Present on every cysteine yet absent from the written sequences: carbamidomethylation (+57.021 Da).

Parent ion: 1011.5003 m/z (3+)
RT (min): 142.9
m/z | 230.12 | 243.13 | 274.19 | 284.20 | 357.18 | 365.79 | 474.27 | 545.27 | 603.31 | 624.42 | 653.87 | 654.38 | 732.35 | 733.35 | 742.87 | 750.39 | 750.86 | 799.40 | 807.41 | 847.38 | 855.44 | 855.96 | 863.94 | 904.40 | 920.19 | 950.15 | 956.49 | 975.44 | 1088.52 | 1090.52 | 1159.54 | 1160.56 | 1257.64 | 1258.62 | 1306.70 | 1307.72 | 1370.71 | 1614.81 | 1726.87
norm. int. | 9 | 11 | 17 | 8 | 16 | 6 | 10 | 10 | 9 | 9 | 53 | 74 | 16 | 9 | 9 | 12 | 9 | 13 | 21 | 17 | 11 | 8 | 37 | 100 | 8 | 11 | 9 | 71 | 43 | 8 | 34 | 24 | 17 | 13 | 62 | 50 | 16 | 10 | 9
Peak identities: [(274.19, "y2 +VR"), (474.27, "y4 +AE"), (603.31, "y5 +E"), (732.35, "y6 +E"), (847.38, "y7 +D"), (904.40, "y8 +G"), (975.44, "y9 +A"), (1088.52, "y10 +L"), (1159.54, "y11 +A"), (230.12, "b2 +TQ"), (545.27, "b5 +ALM"), (1257.64, "b11"), (1370.71, "b12 +I"), (750.39, "b13++ +E"), (807.41, "b14++ +N"), (1726.87, "b15 +L"), (863.94, "b15++"), (855.44, "b15-NH3++"), (243.13, "int(IE)"), (357.18, "int(IEN)")]
Proposed peptide: TQALMLHIDSFIENLFALAGDEEAEVR
Reliability: 0.99
Alternatives: none in contention
Modifications: none
Elemental formula: C134H210N34O44S
Intensity explained: 55%
Backbone bonds with an ion: 16 of 26
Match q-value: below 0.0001
Order taken from the database: T1-Q2, A3-M5, L6-F11, A24-E25, V26-R27

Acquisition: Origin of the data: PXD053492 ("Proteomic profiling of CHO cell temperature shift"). The biological material was derived from Cricetulus griseus. Experimental condition: strain: CHO-K1 (monoclonal antibody producing); material: cells; medium: SFM-II; treatment: temperature shift to 31 °C. Proteolysis was carried out with trypsin. Mass spectrometer: Orbitrap Eclipse. Fragmentation method: HCD.